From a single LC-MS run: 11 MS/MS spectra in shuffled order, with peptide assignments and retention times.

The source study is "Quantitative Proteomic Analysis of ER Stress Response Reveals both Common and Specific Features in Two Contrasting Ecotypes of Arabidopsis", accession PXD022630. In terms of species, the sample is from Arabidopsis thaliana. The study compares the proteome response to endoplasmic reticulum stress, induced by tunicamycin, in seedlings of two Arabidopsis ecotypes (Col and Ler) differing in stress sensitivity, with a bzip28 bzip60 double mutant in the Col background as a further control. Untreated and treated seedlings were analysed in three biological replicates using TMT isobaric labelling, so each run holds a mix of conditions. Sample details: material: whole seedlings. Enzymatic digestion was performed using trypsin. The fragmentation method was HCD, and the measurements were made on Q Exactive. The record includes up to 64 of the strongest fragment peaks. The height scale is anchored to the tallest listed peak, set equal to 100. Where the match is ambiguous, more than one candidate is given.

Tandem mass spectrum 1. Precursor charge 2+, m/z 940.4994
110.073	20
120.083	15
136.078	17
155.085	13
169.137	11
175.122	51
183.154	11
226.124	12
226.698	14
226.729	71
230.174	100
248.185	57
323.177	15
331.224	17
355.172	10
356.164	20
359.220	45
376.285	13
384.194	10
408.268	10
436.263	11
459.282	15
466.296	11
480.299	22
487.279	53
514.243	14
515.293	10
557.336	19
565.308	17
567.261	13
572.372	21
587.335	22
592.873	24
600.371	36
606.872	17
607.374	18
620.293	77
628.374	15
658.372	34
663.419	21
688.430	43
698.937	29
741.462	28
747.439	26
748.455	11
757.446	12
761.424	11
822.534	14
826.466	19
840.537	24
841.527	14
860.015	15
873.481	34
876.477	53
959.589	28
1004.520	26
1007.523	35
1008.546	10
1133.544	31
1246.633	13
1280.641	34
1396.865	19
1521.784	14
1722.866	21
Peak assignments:
175.122  y1
873.481  y9
1004.520  y10
1133.544  y11
1280.641  y12
1521.784  y14
359.220  b1
487.279  b2
600.371  b3
747.439  b4
876.477  b5
1007.523  b6
331.224  a1
459.282  a2
572.372  a3
384.194  internal-PTGGA
120.083  Imm-F
230.174  cleaved tag
748.455  b4 isotope
Likeliest peptide: [+229.1629]-EQIFEMPTGGAAIMR
Assignment confidence: 99%
Recorded at 35.3 min

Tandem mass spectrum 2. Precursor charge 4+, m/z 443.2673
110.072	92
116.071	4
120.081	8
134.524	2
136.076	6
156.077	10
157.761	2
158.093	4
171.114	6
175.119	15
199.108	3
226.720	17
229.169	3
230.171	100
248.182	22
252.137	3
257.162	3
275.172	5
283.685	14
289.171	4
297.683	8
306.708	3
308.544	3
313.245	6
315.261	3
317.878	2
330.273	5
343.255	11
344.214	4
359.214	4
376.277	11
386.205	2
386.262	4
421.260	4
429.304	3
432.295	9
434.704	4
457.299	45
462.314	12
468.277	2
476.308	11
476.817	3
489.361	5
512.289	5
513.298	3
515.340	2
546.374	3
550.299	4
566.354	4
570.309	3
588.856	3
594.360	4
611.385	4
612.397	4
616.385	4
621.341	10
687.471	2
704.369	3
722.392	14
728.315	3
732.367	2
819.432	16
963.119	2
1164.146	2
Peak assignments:
175.119  y1
421.260  y3
550.299  y4
621.341  y5
722.392  y6
819.432  y7
588.856  y8++
343.255  b1
457.299  b2
594.360  b3
297.683  b3++
476.308  b4++
317.878  b4+++
158.093  y1-NH3
257.162  y2-NH3
704.369  y6-H2O
289.171  b3-NH3++
315.261  a1
429.304  a2
566.354  a3
171.114  internal-PT-CO
199.108  internal-PT
110.072  Imm-H
120.081  Imm-F
230.171  cleaved tag
476.817  b4++ isotope
Likeliest peptide: [+229.1629]-LNHK[+229.1629]PTAEFVR
Assignment confidence: 90%
Recorded at 11.7 min

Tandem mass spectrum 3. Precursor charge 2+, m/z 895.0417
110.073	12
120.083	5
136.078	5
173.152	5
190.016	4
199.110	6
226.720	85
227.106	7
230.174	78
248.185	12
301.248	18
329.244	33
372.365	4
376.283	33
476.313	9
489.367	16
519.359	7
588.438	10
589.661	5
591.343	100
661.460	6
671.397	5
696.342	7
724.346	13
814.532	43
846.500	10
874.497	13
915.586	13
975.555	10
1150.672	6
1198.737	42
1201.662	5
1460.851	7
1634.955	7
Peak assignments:
376.283  y1
489.367  y2
588.438  y3
814.532  y5
915.586  y6
1198.737  y9
1460.851  y11
329.244  b1
476.313  b2
591.343  b3
874.497  b6
975.555  b7
1201.662  b9
301.248  a1
846.500  a6
199.110  internal-TP
227.106  internal-PE
120.083  Imm-F
230.174  cleaved tag
Likeliest peptide: [+229.1629]-VFDPSVTPEVLK[+229.1629]
Assignment confidence: 99%
Recorded at 37.2 min

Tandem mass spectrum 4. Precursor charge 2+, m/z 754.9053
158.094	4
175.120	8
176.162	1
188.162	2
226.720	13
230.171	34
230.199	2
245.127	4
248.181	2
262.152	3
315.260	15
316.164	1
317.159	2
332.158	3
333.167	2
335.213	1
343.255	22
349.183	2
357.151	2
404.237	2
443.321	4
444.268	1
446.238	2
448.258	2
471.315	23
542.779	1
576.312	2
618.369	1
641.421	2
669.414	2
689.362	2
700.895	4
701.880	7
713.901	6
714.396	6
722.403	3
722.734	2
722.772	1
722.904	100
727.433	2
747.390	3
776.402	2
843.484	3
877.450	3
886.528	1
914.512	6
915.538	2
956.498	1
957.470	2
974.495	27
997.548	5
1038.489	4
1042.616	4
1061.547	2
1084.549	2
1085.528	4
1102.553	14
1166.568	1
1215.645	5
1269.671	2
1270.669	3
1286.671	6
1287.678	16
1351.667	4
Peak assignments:
175.120  y1
262.152  y2
349.183  y3
448.258  y4
1038.489  y10
343.255  b1
471.315  b2
669.414  b4
843.484  b6
914.512  b7
1061.547  b8
158.094  y1-NH3
245.127  y2-NH3
332.158  y3-NH3
689.362  y7-CH4SO
776.402  y8-CH4SO
877.450  y9-CH4SO
974.495  y10-CH4SO
1102.553  y11-CH4SO
997.548  b8-CH4SO
315.260  a1
443.321  a2
641.421  a4
886.528  a7
722.904  precursor-CH4SO++
230.171  cleaved tag
Likeliest peptide: [+229.1629]-IQPTSSAM[+15.9949]VSSR
Assignment confidence: 99%
Recorded at 8.8 min

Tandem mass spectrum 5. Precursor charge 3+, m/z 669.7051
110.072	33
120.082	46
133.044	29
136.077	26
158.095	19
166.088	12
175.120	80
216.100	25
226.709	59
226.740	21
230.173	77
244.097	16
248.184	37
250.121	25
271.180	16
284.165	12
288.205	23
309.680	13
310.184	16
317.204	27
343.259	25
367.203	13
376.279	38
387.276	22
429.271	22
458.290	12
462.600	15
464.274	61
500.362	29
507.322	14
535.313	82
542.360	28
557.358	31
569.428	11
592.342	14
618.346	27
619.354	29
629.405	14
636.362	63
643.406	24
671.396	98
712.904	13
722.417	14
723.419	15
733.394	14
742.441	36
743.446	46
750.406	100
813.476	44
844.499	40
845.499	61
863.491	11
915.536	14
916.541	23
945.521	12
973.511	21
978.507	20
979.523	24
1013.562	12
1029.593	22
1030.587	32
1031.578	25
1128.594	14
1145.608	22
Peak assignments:
175.120  y1
288.205  y2
387.276  y3
500.362  y4
629.405  y5
743.446  y6
844.499  y7
915.536  y8
317.204  b1
464.274  b2
535.313  b3
636.362  b4
750.406  b5
863.491  b6
158.095  y1-NH3
271.180  y2-NH3
618.346  b4-H2O
507.322  a3
722.417  a5
216.100  internal-TN
244.097  internal-NE
120.082  Imm-F
230.173  cleaved tag
Likeliest peptide: [+229.1629]-SFATNLDNATNELVIR
Assignment confidence: 99%
Recorded at 34.4 min

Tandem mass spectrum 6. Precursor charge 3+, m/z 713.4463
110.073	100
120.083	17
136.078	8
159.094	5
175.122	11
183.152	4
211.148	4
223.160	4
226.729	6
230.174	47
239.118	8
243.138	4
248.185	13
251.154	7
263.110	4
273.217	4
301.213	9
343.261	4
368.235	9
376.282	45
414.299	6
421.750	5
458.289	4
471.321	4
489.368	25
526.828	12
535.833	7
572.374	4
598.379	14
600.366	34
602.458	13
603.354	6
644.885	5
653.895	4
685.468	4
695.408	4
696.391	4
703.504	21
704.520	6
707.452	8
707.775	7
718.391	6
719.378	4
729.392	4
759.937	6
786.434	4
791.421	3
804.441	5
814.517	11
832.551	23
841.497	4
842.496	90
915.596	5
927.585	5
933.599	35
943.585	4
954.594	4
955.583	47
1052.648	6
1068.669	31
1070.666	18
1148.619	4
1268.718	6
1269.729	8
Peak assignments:
376.282  y1
489.368  y2
602.458  y3
703.504  y4
832.551  y5
933.599  y6
1070.666  y7
535.833  y7++
301.213  b1
414.299  b2
471.321  b3
600.366  b4
842.496  b6
955.583  b7
1068.669  b8
653.895  b10++
915.596  y6-H2O
1052.648  y7-H2O
526.828  y7-H2O++
644.885  b10-H2O++
759.937  b12-H2O++
273.217  a1
572.374  a4
927.585  a7
707.775  precursor-NH3+++
223.160  internal-LH-CO
239.118  internal-HT
243.138  internal-EI
251.154  internal-LH
110.073  Imm-H
230.174  cleaved tag
Likeliest peptide: [+229.1629]-ALGEIEILHTETLLK[+229.1629]
Assignment confidence: 99%
Recorded at 40.2 min

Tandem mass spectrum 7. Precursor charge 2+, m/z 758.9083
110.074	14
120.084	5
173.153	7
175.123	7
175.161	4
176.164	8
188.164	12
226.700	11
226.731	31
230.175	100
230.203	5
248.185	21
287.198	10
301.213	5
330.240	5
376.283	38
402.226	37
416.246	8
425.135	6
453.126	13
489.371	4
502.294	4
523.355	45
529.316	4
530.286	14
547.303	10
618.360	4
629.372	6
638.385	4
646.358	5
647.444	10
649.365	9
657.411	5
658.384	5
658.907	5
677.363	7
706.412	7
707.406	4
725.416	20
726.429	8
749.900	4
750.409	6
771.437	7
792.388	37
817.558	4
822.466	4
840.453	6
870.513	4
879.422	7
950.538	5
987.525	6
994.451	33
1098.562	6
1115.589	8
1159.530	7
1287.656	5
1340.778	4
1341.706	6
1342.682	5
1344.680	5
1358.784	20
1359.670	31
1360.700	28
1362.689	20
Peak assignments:
376.283  y1
523.355  y2
638.385  y3
725.416  y4
840.453  y5
987.525  y6
1115.589  y7
287.198  b1
402.226  b2
530.286  b3
677.363  b4
792.388  b5
879.422  b6
994.451  b7
707.406  y4-H2O
1098.562  y7-NH3
502.294  a3
649.365  a4
749.900  precursor-H2O++
120.084  Imm-F
230.175  cleaved tag
726.429  y4 isotope
750.409  precursor-H2O++ isotope
Likeliest peptide: [+229.1629]-GDQFDSDFK[+229.1629]
Assignment confidence: 90%
Recorded at 19.8 min

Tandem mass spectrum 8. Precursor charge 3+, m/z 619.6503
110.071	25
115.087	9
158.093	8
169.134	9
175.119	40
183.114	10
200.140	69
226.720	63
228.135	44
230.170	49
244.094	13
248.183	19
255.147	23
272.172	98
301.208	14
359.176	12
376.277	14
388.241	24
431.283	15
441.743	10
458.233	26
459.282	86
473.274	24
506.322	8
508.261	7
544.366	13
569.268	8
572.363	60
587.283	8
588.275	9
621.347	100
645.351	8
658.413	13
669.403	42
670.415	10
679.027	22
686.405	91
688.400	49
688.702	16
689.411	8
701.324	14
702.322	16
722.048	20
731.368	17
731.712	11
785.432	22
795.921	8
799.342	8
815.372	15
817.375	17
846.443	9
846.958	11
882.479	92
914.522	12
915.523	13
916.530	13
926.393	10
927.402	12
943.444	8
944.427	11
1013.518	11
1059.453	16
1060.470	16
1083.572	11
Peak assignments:
175.119  y1
272.172  y2
458.233  y4
587.283  y5
701.324  y6
815.372  y7
943.444  y8
301.208  b1
388.241  b2
459.282  b3
572.363  b4
686.405  b5
914.522  b7
158.093  y1-NH3
255.147  y2-NH3
569.268  y5-H2O
926.393  y8-NH3
431.283  a3
544.366  a4
658.413  a5
230.170  cleaved tag
915.523  b7 isotope
916.530  b7 2nd isotope
927.402  y8-NH3 isotope
Likeliest peptide: [+229.1629]-ASALNLDQNNEGEPR
Assignment confidence: 90%
Recorded at 14.2 min

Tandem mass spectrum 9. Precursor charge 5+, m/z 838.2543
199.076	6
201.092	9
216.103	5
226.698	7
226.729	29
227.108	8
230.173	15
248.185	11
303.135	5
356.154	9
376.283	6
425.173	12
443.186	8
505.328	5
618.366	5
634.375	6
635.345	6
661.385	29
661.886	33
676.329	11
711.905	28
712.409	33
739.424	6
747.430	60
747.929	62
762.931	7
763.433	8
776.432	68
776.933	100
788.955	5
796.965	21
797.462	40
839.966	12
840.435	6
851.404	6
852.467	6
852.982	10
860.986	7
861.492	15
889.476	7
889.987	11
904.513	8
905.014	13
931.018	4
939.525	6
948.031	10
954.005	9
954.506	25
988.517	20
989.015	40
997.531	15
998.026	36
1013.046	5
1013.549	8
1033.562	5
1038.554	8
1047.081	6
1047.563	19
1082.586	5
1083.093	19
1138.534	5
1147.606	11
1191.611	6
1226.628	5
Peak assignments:
376.283  y1
505.328  y2
634.375  y3
763.433  y4
747.430  y9++
796.965  y10++
860.986  y11++
904.513  y12++
948.031  y13++
635.345  b3
851.404  b5
661.385  b7++
711.905  b8++
776.432  b9++
889.476  b11++
954.005  b12++
997.531  b13++
1082.586  b15++
852.467  y11-NH3++
939.525  y13-NH3++
988.517  b13-H2O++
989.015  b13-NH3++
1038.554  b14-NH3++
1047.563  precursor++++
303.135  internal-SSQ
356.154  internal-EPE
443.186  internal-PEES
230.173  cleaved tag
661.886  b7++ isotope
712.409  b8++ isotope
747.929  y9++ isotope
776.933  b9++ isotope
797.462  y10++ isotope
852.982  y11-NH3++ isotope
889.987  b11++ isotope
905.014  y12++ isotope
Likeliest peptide: [+229.1629]-EFESELK[+229.1629]TEPEESVAESSQVATSNK[+229.1629]EEEK[+229.1629]
Assignment confidence: 99%
Recorded at 25.0 min

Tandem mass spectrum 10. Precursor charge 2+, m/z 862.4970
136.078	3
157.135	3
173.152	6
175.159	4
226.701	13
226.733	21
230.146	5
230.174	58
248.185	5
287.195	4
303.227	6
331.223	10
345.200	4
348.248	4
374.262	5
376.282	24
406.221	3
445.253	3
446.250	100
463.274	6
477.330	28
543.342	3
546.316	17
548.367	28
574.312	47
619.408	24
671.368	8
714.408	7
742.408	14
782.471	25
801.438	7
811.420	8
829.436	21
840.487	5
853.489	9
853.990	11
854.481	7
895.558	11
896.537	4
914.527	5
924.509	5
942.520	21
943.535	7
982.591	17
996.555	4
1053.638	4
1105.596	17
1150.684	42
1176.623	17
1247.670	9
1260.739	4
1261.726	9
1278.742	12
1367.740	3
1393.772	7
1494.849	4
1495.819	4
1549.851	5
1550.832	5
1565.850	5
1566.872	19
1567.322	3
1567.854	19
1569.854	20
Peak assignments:
376.282  y1
477.330  y2
548.367  y3
619.408  y4
782.471  y5
895.558  y6
982.591  y7
1053.638  y8
1150.684  y9
1278.742  y10
1393.772  y11
331.223  b1
446.250  b2
574.312  b3
671.368  b4
742.408  b5
829.436  b6
942.520  b7
1105.596  b8
1176.623  b9
1247.670  b10
1260.739  y10-H2O
1261.726  y10-NH3
811.420  b6-H2O
924.509  b7-H2O
303.227  a1
546.316  a3
714.408  a5
801.438  a6
914.527  a7
853.489  precursor-H2O++
853.990  precursor-NH3++
136.078  Imm-Y
230.174  cleaved tag
854.481  precursor-NH3++ isotope
943.535  b7 isotope
Likeliest peptide: [+229.1629]-TDQPASLYAATK[+229.1629]
Assignment confidence: 99%
Recorded at 19.1 min

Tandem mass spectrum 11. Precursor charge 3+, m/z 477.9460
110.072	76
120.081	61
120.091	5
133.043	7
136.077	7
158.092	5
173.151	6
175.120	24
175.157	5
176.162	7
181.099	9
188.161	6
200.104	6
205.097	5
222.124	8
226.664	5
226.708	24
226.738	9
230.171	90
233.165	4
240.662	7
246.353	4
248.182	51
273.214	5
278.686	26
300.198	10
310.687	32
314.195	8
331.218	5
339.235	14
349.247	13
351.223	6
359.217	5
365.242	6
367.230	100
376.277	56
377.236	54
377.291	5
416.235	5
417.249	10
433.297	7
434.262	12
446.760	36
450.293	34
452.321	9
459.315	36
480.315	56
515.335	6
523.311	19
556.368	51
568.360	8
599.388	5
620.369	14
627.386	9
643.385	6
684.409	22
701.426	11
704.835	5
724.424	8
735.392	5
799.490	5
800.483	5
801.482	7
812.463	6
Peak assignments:
376.277  y1
523.311  y2
620.369  y3
310.687  y3++
367.230  b1
480.315  b2
240.662  b2++
627.386  b3
314.195  b3++
684.409  b4
812.463  b5
459.315  y2-CH4SO
556.368  y3-CH4SO
278.686  y3-CH4SO++
339.235  a1
452.321  a2
599.388  a3
205.097  internal-FG
110.072  Imm-H
120.081  Imm-F
230.171  cleaved tag
Likeliest peptide: [+229.1629]-HIFGQPM[+15.9949]K[+229.1629]
Assignment confidence: 90%
Recorded at 11.5 min